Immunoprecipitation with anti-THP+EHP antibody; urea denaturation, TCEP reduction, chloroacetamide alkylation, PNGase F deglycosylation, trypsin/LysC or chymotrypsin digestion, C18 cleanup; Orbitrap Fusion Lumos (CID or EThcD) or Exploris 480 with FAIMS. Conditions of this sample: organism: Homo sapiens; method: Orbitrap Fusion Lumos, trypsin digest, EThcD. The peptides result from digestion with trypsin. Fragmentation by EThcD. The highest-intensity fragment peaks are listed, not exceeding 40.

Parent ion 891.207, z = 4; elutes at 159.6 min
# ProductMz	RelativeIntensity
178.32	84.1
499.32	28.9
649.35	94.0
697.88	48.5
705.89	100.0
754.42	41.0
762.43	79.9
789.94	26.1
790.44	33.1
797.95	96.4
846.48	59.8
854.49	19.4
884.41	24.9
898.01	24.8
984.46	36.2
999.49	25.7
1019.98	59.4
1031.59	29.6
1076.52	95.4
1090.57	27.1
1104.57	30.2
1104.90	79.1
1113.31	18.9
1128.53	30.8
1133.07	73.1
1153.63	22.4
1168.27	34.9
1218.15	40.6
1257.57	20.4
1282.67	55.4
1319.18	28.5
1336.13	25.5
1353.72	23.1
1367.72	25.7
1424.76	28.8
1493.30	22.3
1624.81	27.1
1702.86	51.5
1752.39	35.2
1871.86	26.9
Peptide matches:
#1 AYDPDHLLGEEEDLGISLALIPTDTPGVEIGRR: 0.90
Calculated mass: 3560.7999 Da
Matched intensity: 81%
Backbone bonds with an ion: 15 of 32
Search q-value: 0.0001
Neutral mass: 3560.799 Da
Peak annotations:
- 649.35: y12^2
- 705.89: y13^2
- 762.43: y14^2
- 797.95: y15^2
- 854.49: y16^2
- 898.01: y17^2
- 1319.18: y25^2
- 697.88: z13^2
- 754.42: z14^2
- 789.94: z15^2
- 846.48: z16^2
- 1031.59: z20^2
- 1153.63: z22^2
- 1218.15: z23^2
- 1282.67: z24^2
- 1367.72: z26^2
- 1104.57: z31^3
- 884.41: b16^2
- 984.46: b18^2
- 1019.98: b19^2
- 1076.52: b20^2
- 1133.07: b21^2
- 999.49: c9
- 1128.53: c10
- 1257.57: c11
- 1871.86: c17
- 1624.81: c31^2
- 1702.86: c32^2
- 790.44: z15^2 isotope
- 1104.90: z31^3 isotope